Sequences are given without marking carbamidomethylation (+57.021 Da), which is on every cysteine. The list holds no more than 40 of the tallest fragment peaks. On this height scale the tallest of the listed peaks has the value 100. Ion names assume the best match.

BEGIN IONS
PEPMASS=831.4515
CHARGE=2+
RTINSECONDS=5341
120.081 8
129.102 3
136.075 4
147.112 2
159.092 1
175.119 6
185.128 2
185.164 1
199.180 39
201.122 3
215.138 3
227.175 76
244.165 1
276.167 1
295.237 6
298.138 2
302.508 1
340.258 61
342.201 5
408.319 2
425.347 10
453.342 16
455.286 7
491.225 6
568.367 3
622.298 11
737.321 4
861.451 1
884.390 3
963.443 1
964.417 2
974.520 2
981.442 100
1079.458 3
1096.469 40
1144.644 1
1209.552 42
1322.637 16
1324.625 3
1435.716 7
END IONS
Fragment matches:
ion	m/z
y8	981.442
b2	227.175
b3	340.258
y10	1209.552
y9	1096.469
a2	199.180
y11	1322.637
b4	453.342
y5	622.298
a4	425.347
Imm-F	120.081
int(LILD)	455.286
y12	1435.716
y1	175.119
y8(2+)	491.225
int(ILD)	342.201
y6	737.321
y7	884.390
int(SL)	201.122
y8-NH3	964.417
Best hit: LLLILDPFDCSSLR
Assignment confidence: 99%
Modified residues: only the fixed ones | Elemental formula: C75H124N18O22S | Precursor error: +1.6 ppm | Intensity explained: 91% | Backbone bonds with an ion: 9 of 13 | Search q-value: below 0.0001 | Observed mass: 1660.888 Da

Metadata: Sample organism: Nasonia vitripennis. Cleaved with trypsin. Spectra from Q Exactive HF.